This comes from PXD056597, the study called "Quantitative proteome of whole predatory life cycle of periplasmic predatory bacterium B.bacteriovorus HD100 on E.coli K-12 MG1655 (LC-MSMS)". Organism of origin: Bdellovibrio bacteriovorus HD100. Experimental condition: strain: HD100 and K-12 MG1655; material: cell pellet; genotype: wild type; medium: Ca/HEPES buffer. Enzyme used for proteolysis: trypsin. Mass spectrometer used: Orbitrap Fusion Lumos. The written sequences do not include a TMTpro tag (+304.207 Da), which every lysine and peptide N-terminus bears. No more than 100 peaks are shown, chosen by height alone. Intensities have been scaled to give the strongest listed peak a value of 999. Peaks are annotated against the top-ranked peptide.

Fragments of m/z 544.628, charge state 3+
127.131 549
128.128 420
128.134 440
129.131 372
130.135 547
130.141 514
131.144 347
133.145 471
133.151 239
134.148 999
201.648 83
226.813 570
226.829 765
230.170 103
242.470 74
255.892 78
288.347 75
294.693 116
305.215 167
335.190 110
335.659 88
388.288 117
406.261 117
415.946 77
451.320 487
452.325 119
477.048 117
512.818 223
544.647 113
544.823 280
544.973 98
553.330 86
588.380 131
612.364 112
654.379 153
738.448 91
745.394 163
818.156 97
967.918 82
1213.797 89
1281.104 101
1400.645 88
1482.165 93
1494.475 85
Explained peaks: y1 451.32 | y2 588.38 | y2++ 294.69 | b1 406.26 | b2 553.33 | b3 654.38 | intact tag 305.22 | reporter ion 127.13 | reporter ion 128.13 | reporter ion 128.13 | reporter ion 129.13 | reporter ion 130.14 | reporter ion 130.14 | reporter ion 131.14 | reporter ion 133.15 | reporter ion 133.15 | reporter ion 134.15 | y1 iso1 452.33
Peptide matches:
- TFTM[+15.9949]ENHK [firm, 99%]
PTMs: oxidation on M4
Theoretical neutral mass: 1630.8634 Da
Share of listed intensity explained: 61%
Bond coverage: 5 of 7
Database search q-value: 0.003
Protein match: Spb1 gene forserine protease (AJ428902) related protein (Bd2272, Q6MKV5)
Protein's organism: Bdellovibrio bacteriovorus
Measured neutral mass: 1630.862 Da